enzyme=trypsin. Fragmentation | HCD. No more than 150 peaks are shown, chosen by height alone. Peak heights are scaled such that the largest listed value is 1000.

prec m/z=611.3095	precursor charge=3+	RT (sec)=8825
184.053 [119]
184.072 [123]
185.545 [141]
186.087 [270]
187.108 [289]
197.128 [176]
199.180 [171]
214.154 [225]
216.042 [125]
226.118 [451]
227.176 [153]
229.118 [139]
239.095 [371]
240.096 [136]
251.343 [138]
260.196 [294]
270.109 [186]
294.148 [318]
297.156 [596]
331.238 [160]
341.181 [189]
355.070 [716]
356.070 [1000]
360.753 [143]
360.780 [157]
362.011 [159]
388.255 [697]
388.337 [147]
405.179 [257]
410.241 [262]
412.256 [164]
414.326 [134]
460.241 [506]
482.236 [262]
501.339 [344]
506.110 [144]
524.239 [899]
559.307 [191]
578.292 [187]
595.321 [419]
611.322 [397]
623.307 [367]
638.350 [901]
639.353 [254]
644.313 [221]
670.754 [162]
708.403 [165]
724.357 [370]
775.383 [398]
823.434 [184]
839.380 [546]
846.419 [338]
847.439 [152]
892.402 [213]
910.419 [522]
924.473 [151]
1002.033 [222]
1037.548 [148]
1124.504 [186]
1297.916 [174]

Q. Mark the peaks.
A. b2 186.09, y2 294.15, int. APQ 297.16, y3-H2O 405.18, int. PQAL 410.24, y4-CH4SO 460.24, b5 482.24, y4 524.24, y5-CH4SO 559.31, b6-NH3 578.29, b6 595.32, y5 623.31, int. PQALID 638.35, int. PQALID iso1 639.35, b7 708.40, y6 724.36, y7-CH4SO 775.38, b8 823.43, y7 839.38, y8-CH4SO 846.42, y8-H2O 892.40, y8 910.42, y10 1124.50

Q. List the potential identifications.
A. NAPQALIDVADTVTEM(ox)K
Est. probability: 0.99
Next best: none found

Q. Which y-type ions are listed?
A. y2, y4, y5, y6, y7, y8 and y10.

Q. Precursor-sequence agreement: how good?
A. Theoretical m/z = 611.3084, thus error = +1.8 ppm.

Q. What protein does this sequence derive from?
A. corrinoid adenosyltransferase (btuR, Q8KDV3), residues 140 to 156.

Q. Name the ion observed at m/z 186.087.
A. The annotation at m/z 186.087 is b2, which stands for the first 2 residues (NA), charge 1+.